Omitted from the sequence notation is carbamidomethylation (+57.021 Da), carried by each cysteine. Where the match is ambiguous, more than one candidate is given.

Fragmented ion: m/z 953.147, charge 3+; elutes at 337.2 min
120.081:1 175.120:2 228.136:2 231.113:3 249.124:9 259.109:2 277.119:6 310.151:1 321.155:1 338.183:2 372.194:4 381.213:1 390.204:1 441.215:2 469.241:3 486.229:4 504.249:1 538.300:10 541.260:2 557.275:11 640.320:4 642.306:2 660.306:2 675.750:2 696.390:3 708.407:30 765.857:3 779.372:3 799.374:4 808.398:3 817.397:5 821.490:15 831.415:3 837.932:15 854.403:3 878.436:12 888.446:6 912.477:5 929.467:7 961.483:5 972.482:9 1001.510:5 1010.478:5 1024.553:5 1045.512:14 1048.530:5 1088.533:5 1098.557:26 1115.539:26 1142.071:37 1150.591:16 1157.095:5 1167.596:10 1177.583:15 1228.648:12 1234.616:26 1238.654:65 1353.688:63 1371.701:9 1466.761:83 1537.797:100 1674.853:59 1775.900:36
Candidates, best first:
* EFLNASTATFTHALDAW[Dioxidation]QLGLSIYR 85%
* none of these 15%
Modified residues: dioxidation on W17
Molecular formula: C130H193N33O40
Calculated monoisotopic mass: 2856.4083 Da
Matched intensity: 79%
Cleavages seen: 17 of 24
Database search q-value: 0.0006
Neutral mass: 2856.419 Da
Identified fragments:
120.081  immonium F
175.120  y1
228.136  int LN
249.124  a2
259.109  b2-H2O
277.119  b2
310.151  int THA
321.155  y2-NH3
338.183  y2
372.194  b3-H2O
390.204  b3
486.229  b4-H2O
504.249  b4
538.300  y4
557.275  b5-H2O
708.407  y6
821.490  y7
837.932  y14^2
888.446  y15^2
1098.557  y19^2
1142.071  y20^2
1150.591  y9-NH3
1167.596  y9
1177.583  y21^2
1234.616  y22^2
1238.654  y10
1353.688  y11
1466.761  y12
1537.797  y13
1674.853  y14
1775.900  y15

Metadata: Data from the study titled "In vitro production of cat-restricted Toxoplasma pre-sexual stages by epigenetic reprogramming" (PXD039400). The study's record names Homo sapiens and Toxoplasma gondii RH. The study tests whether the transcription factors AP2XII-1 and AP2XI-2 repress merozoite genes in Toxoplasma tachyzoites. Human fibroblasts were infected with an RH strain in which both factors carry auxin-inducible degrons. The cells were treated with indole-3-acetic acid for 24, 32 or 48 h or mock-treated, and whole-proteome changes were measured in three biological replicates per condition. Conditions of this sample: strain: RH AP2XII-1 mAID / AP2XI-2 mAID; material: infected human foreskin fibroblast cells; genotype: AP2XII-1 and AP2XI-2 conditional double knockdown (auxin-inducible degron); treatment: indole-3-acetic acid (AP2 depletion); time: 48 h; medium: DMEM with 10% fetal bovine serum. Cleaved with trypsin. Instrument | Q Exactive HF.